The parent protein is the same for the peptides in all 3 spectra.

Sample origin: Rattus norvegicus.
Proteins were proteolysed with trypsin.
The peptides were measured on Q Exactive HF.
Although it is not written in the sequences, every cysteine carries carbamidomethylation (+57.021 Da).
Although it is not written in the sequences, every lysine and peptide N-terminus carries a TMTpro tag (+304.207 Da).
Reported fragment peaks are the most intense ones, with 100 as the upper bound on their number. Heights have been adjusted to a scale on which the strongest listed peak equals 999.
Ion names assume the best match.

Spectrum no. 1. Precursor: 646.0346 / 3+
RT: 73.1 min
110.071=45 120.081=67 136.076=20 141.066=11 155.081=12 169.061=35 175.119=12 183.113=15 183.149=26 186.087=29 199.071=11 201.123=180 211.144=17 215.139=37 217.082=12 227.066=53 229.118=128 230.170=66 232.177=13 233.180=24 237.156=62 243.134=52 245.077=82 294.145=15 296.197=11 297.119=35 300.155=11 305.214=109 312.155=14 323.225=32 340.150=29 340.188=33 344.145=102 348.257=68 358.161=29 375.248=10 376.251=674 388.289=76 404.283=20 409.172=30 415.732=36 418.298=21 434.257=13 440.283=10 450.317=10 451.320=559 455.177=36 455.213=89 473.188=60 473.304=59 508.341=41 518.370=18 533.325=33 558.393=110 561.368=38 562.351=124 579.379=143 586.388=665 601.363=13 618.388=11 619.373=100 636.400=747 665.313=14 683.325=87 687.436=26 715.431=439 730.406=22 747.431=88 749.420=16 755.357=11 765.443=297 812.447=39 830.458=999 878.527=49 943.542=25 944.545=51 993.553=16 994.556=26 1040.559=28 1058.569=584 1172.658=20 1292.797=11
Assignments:
451.320: y1+ +K
579.379: y2+ +Q
636.400: y3+ +G
765.443: y4+ +E
878.527: y5+ +L
993.553: y6+ +D
376.251: b1+ +A
473.304: b2+ +P
586.388: b3+ +I
715.431: b4+ +E
830.458: b5+ +D
943.542: b6+ +L
1058.569: b7+ +D
561.368: y2-H2O+
562.351: y2-NH3+
618.388: y3-H2O+
619.373: y3-NH3+
747.431: y4-H2O+
812.447: b5-H2O+
1040.559: b7-H2O+
348.257: a1+
558.393: a3+
687.436: a4+
183.149: internal-PI-CO
186.087: internal-GQ
201.123: internal-DL-CO
211.144: internal-PI
215.139: internal-IE-CO
217.082: internal-ED-CO
227.066: internal-ED-H2O
229.118: internal-DL
243.134: internal-IE
245.077: internal-ED
300.155: internal-LEG
340.150: internal-IED-H2O
340.188: internal-PIE
344.145: internal-DLD
358.161: internal-IED
455.213: internal-PIED
473.188: internal-EDLD
683.325: internal-PIEDLD
305.214: cleaved tag
Likeliest peptide: APIEDLDLEGQK
Estimated probability: 99%

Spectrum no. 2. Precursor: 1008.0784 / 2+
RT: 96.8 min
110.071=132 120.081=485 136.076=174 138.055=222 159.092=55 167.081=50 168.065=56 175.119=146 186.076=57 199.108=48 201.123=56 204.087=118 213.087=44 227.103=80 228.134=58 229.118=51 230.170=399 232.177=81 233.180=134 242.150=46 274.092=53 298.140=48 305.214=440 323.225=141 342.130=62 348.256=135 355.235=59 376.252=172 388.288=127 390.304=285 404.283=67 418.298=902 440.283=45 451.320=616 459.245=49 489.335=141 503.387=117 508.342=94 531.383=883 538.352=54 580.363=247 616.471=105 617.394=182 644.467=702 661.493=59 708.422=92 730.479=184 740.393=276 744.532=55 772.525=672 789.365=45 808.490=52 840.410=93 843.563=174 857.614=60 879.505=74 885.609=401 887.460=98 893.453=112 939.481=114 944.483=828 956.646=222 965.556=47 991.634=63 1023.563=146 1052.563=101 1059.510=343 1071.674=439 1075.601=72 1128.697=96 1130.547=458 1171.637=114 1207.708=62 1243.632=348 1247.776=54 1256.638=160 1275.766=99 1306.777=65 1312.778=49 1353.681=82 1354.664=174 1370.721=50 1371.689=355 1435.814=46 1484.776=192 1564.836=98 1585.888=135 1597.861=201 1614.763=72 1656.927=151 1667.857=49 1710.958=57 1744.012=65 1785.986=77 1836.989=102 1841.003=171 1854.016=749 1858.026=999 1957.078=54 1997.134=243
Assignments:
451.320: y1+ +K
580.363: y2+ +E
740.393: y3+ +C
887.460: y4+ +F
944.483: y5+ +G
1059.510: y6+ +D
1130.547: y7+ +A
1243.632: y8+ +L
1371.689: y9+ +Q
1484.776: y10+ +I
1597.861: y11+ +L
418.298: b1+ +L
531.383: b2+ +L
644.467: b3+ +I
772.525: b4+ +Q
885.609: b5+ +L
956.646: b6+ +A
1071.674: b7+ +D
1128.697: b8+ +G
1275.766: b9+ +F
1564.836: b11+ +CE
1353.681: y9-H2O+
1354.664: y9-NH3+
390.304: a1+
503.387: a2+
616.471: a3+
744.532: a4+
857.614: a5+
1247.776: a9+
242.150: internal-IQ
355.235: internal-LIQ
120.081: imm F
305.214: cleaved tag
Likeliest peptide: LLIQLADGFCEK
Estimated probability: 99%

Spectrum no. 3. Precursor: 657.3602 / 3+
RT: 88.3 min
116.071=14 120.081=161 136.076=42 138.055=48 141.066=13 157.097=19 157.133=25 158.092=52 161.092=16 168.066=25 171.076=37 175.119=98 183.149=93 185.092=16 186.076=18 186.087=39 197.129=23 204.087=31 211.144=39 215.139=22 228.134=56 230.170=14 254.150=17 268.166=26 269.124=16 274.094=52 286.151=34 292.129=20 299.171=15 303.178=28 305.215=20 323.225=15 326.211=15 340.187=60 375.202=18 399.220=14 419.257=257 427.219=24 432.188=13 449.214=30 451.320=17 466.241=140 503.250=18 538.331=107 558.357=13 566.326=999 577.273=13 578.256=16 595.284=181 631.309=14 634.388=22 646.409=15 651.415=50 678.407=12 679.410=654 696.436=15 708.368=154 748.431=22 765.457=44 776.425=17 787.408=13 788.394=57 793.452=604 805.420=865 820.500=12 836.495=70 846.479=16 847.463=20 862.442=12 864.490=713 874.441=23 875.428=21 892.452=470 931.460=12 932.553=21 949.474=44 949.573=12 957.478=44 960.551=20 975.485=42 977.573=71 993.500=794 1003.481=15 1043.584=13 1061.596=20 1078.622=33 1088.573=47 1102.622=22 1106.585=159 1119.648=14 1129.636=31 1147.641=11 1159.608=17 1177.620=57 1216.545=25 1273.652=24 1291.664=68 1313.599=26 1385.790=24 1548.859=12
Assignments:
175.119: y1+ +R
303.178: y2+ +Q
466.241: y3+ +Y
595.284: y4+ +E
708.368: y5+ +I
805.420: y6+ +P
892.452: y7+ +S
993.500: y8+ +T
1106.585: y9+ +L
1177.620: y10+ +A
1291.664: y11+ +N
419.257: b1+ +N
566.326: b2+ +F
679.410: b3+ +L
793.452: b4+ +N
864.490: b5+ +A
977.573: b6+ +L
1078.622: b7+ +T
158.092: y1-NH3+
286.151: y2-NH3+
449.214: y3-NH3+
577.273: y4-H2O+
578.256: y4-NH3+
787.408: y6-H2O+
788.394: y6-NH3+
874.441: y7-H2O+
875.428: y7-NH3+
975.485: y8-H2O+
1088.573: y9-H2O+
1159.608: y10-H2O+
1273.652: y11-H2O+
846.479: b5-H2O+
847.463: b5-NH3+
960.551: b6-NH3+
1061.596: b7-NH3+
1147.641: b8-H2O+
538.331: a2+
651.415: a3+
765.457: a4+
836.495: a5+
949.573: a6+
157.097: internal-SP-CO
183.149: internal-PI-CO
185.092: internal-SP
186.087: internal-NA
197.129: internal-LT-H2O
211.144: internal-PI
215.139: internal-LT
228.134: internal-LN
292.129: internal-YQ
299.171: internal-LNA
340.187: internal-PIE
375.202: internal-FLN
427.219: internal-SPIE
503.250: internal-PIEY
631.309: internal-PIEYQ
120.081: imm F
136.076: imm Y
305.215: cleaved tag
Likeliest peptide: NFLNALTSPIEYQR
Estimated probability: 99%

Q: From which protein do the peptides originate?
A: Triple functional domain protein (Trio, F1M0Z1).